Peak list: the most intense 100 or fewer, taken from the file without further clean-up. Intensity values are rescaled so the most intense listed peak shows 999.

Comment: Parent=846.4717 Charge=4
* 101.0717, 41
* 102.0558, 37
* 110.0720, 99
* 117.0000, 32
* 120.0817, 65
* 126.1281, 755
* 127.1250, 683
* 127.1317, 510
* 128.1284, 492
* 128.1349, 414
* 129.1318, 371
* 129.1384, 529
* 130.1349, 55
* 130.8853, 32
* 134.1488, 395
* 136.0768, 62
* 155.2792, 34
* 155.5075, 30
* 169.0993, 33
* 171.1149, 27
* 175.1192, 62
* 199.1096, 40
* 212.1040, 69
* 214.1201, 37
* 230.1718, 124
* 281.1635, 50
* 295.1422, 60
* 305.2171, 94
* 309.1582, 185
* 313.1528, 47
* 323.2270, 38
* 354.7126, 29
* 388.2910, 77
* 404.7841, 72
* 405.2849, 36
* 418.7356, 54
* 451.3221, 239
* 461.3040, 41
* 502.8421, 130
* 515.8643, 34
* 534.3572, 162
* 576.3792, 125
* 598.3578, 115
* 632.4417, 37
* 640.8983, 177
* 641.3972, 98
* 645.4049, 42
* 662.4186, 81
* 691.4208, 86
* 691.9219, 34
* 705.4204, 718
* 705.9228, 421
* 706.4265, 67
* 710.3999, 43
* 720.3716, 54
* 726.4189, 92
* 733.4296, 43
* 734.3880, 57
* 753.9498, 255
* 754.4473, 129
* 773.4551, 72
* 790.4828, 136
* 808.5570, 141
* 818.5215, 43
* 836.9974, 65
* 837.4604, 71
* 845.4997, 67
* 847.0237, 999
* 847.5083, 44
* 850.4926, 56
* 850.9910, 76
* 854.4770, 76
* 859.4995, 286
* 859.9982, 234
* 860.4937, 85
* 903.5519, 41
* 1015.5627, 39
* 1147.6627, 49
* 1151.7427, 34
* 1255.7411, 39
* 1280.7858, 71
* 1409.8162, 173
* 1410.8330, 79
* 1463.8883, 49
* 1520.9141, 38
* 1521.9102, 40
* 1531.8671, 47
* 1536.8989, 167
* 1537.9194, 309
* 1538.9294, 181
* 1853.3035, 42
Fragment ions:
y1 +K[TMTpro]: 451.3221
y2 +M[Oxidation]: 598.3578
y3 +Q: 726.4189
y4 +Q: 854.4770
y10²⁺: 734.3880
b2 +[TMTpro]-AK[TMTpro]: 808.5570
b2²⁺: 404.7841
b4²⁺ +PV: 502.8421
b5 +F: 1151.7427
b5²⁺: 576.3792
b6 +E: 1280.7858
b6²⁺: 640.8983
b7 +E: 1409.8162
b7²⁺: 705.4204
b8²⁺ +P: 753.9498
b10²⁺ +PN: 859.4995
b13²⁺ +PTN: 1015.5627
y2-CH4SO: 534.3572
y3-CH4SO: 662.4186
y4-CH4SO: 790.4828
y4-NH3: 837.4604
b10-H2O²⁺: 850.4926
b10-NH3²⁺: 850.9910
int PT-CO: 171.1149
int PT: 199.1096
int PN: 212.1040
int NV: 214.1201
int NPT-H2O: 295.1422
int PPN: 309.1582
int NPT: 313.1528
imm. Q: 101.0717
imm. E: 102.0558
imm. F: 120.0817
whole tag: 305.2171
reporter: 126.1281
reporter: 127.1250
reporter: 127.1317
reporter: 128.1284
reporter: 128.1349
reporter: 129.1318
reporter: 129.1384
reporter: 130.1349
reporter: 134.1488
b2²⁺ iso1: 405.2849
b6²⁺ iso1: 641.3972
b7²⁺ iso1: 705.9228
b7²⁺ iso2: 706.4265
b8²⁺ iso1: 754.4473
b10²⁺ iso1: 859.9982
b10²⁺ iso2: 860.4937
Rank 1: [TMTpro]-AK[TMTpro]PVFEEPPNPTNVEASLQQM[Oxidation]K[TMTpro] (confident, 99%)
Elemental formula: C132[13C]21H247N31[15N]6O45S; Precursor mass error: +4.5 ppm; Cleavages seen: 13 of 21; Protein's organism: Mus musculus; Order taken from the database: A1-K2, P3-V4, P9-N10, P11-T12, V14-L18

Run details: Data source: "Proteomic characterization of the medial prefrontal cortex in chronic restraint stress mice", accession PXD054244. The specimen is from Mus musculus. Recorded for this sample: material: medial prefrontal cortex. Digestion protease: trypsin. The mass spectrometer was Orbitrap Fusion Lumos.